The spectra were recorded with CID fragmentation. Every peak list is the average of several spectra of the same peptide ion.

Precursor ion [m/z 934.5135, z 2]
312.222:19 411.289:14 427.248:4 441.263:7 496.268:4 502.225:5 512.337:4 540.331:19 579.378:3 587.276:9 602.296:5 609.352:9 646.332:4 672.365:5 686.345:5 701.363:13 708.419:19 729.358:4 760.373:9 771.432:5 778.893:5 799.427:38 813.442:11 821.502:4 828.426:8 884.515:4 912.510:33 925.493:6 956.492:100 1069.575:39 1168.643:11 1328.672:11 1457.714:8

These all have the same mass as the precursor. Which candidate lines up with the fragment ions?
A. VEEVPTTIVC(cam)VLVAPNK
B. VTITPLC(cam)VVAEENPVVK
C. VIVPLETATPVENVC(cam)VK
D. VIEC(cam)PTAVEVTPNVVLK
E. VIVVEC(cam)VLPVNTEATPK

Selected: E, VIVVEC(cam)VLPVNTEATPK.

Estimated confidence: 99%
Interpreted peaks: 312.222 b(3) | 411.289 b(4) | 441.263 int. IVVE | 502.225 int. EC(cam)VL | 512.337 a(5) | 540.331 b(5) | 646.332 y(6) | 729.358 y(13) 2+ | 760.373 y(7) | 771.432 a(7) | 778.893 y(14) 2+ | 799.427 b(7) | 828.426 y(15) 2+ | 884.515 a(8) | 912.510 b(8) | 925.493 parent-H2O 2+ | 956.492 y(9) | 1069.575 y(10) | 1168.643 y(11) | 1328.672 y(12) | 1457.714 y(13)